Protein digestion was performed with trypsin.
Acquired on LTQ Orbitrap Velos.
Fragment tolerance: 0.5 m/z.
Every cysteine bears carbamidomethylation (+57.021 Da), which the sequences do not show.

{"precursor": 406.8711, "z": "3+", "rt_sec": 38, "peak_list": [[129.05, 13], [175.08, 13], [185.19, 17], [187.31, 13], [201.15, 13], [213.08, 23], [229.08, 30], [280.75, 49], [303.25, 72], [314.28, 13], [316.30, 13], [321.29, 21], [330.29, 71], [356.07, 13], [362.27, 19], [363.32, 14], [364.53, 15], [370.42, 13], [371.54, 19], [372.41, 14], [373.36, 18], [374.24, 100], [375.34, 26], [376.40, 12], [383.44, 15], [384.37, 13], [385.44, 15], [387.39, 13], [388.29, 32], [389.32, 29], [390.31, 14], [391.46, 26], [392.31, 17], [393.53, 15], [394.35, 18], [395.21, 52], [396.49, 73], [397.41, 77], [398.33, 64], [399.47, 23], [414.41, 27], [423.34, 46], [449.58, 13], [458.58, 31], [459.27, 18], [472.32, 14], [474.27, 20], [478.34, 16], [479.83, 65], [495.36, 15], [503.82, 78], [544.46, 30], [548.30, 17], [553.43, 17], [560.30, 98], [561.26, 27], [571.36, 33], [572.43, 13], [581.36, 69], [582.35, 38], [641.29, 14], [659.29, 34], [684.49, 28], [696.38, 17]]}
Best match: VLTCGQWAQR 99%
Calculated monoisotopic mass: 1217.5975 Da
Mass error: -5.0 ppm
Matched intensity: 39%
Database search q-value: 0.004
Observed mass: 1217.591 Da
Order not shown by the fragments: V1-L2, G5-Q6
Assignments: 175.08: y1, 303.25: y2, 374.24: y3, 560.30: y4, 280.75: y4²⁺, 373.36: y6²⁺, 503.82: y8²⁺, 213.08: b2, 314.28: b3, 474.27: b4, 659.29: b6, 330.29: b6²⁺, 423.34: b7²⁺, 458.58: b8²⁺, 185.19: a2, 375.34: y3 13C, 561.26: y4 13C